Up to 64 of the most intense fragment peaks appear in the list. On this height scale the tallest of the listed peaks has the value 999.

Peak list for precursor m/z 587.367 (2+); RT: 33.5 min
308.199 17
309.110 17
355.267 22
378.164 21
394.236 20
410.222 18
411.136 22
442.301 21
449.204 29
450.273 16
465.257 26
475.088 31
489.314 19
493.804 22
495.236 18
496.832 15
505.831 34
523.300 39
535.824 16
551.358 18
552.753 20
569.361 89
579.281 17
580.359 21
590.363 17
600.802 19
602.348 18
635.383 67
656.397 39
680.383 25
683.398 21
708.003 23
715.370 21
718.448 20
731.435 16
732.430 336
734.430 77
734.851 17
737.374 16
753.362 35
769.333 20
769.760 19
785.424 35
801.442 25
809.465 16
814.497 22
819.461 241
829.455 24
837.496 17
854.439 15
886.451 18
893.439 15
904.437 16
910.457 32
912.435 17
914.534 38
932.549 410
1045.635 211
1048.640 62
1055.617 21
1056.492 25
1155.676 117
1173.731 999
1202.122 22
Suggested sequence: KLLSPILARY
Conf.: almost certain, 99%
Alternative assignments: none close
Calculated mass: 1172.7281 Da; Share of listed intensity explained: 63%; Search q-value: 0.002; Protein: Deubiquitinating protein VCPIP1 (VCPIP1, Q96JH7); Location: 128-137; Species: Homo sapiens; Order taken from the database: I6-R9
Peak labels:
  355.267 b3
  442.301 b4
  496.832 b9^2
  551.358 internal-PILAR
  635.383 y5
  732.430 y6
  819.461 y7
  914.534 y8-18
  932.549 y8
  1045.635 y9
  1173.731 parent

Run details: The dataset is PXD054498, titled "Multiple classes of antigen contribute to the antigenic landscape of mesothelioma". Species of origin: Homo sapiens. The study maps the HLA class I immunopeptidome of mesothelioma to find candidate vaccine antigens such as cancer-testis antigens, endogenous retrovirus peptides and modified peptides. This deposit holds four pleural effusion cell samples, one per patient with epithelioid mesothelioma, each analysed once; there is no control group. Sample conditions: material: pleural effusion cells; clinical group: epithelioid malignant pleural mesothelioma; extract: HLA class I peptides (W6/32 immunoprecipitation). The samples were not digested with a protease. Data were collected on Bruker Daltonics timsTOF series.